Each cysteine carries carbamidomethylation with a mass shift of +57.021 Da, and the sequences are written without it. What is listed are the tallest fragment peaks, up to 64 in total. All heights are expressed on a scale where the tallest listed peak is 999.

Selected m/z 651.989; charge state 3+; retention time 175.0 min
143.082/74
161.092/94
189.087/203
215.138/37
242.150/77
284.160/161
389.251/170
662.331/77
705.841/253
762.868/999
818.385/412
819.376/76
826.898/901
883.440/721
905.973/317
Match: STLQNSLERYEEDLTR, 90%
Modified residues: none
Theoretical neutral mass: 1952.9439 Da
Bond coverage: 6 of 15
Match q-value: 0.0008
Protein: Ribosomal subunit interface protein (PP_5700, A0A140FWQ2)
Position in protein: 23-38
Organism: Pseudomonas putida
Matched peaks:
| m/z | ion |
|---|---|
| 389.251 | y3 |
| 662.331 | y10++ |
| 705.841 | y11++ |
| 762.868 | y12++ |
| 826.898 | y13++ |
| 883.440 | y14++ |
| 189.087 | b2 |
| 818.385 | y13-NH3++ |
| 284.160 | b3-H2O |
| 161.092 | a2 |
| 215.138 | internal-TL |
| 242.150 | internal-LQ |

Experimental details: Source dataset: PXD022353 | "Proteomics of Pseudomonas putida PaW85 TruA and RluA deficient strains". Species of origin: Pseudomonas putida KT2440. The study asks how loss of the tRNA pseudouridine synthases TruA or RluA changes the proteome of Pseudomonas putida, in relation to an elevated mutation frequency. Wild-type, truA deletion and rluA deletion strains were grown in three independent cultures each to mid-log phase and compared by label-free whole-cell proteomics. Sample conditions: strain: PaW85 (KT2440 isogenic); material: whole cells; genotype: rluA deletion; medium: M9 glucose + casamino acids; time: mid-log phase. Proteolysis was carried out with trypsin. Acquisition instrument: LTQ Orbitrap XL.